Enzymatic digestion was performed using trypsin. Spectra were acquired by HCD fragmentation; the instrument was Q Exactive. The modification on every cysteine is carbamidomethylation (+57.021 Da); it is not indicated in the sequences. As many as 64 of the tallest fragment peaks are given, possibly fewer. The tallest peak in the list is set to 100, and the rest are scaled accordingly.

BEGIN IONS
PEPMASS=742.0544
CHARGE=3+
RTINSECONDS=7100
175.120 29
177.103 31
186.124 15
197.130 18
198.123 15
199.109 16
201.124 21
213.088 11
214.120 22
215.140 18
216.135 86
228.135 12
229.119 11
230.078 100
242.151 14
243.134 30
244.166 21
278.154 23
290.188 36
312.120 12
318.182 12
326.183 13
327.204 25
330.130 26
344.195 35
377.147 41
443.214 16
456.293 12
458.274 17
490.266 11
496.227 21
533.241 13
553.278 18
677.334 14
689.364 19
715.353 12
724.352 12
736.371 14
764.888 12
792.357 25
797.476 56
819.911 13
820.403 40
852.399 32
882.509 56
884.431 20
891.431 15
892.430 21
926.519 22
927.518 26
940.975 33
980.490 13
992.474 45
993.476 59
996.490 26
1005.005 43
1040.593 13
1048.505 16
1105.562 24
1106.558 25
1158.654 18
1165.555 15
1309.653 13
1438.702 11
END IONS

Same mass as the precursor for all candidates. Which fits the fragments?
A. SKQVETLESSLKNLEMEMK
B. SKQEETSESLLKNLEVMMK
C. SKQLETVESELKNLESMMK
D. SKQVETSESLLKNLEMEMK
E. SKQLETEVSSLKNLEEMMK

Answer: C (SKQLETVESELKNLESMMK).

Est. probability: 90%
Assignments: 198.123 = b2-H2O, 199.109 = b2-NH3, 216.135 = b2, 278.154 = y2, 326.183 = b3-H2O, 344.195 = b3, 496.227 = y4, 736.371 = p-NH3+++, 819.911 = y14++, 852.399 = y7, 884.431 = y15++, 940.975 = y16++, 980.490 = y8, 996.490 = y17-NH3++, 1005.005 = y17++, 1309.653 = y11, 1438.702 = y12